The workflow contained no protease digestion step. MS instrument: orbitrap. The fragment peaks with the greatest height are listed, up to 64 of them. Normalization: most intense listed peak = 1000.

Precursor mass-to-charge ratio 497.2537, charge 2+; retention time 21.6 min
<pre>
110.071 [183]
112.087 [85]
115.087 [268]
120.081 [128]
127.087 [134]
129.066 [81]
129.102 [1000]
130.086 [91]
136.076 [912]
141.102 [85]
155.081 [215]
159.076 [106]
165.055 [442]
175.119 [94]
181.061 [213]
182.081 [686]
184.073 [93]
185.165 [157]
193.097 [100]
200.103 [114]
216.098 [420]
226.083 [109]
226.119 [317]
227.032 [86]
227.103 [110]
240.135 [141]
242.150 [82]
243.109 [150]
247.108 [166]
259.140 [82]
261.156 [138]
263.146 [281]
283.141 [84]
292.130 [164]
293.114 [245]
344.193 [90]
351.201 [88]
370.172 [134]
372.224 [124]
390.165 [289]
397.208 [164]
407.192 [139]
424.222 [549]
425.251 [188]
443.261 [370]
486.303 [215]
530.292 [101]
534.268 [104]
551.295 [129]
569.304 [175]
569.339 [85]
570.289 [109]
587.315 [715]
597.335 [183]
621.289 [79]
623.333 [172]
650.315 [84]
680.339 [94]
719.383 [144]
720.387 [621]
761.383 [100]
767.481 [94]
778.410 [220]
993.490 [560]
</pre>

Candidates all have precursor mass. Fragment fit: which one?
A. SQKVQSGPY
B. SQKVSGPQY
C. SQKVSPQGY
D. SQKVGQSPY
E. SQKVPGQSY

Answer: B, SQKVSGPQY. Matches among the b and y ions: 6 for A, 9 for B, 7 for C, 6 for D and 7 for E.

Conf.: 0.99
Ion assignments:
136.08	Imm-Y
587.32	b6
182.08	y1
216.10	b2
443.26	b4
390.17	y3-NH3
293.11	y2-NH3
778.41	y7
425.25	b4-H2O
569.30	b6-H2O
292.13	y2-H2O
407.19	y3
370.17	int. SGPQ
372.22	int. KVSG
570.29	b6-NH3
530.29	b5
761.38	y7-NH3
344.19	b3
283.14	int. GPQ
650.32	y6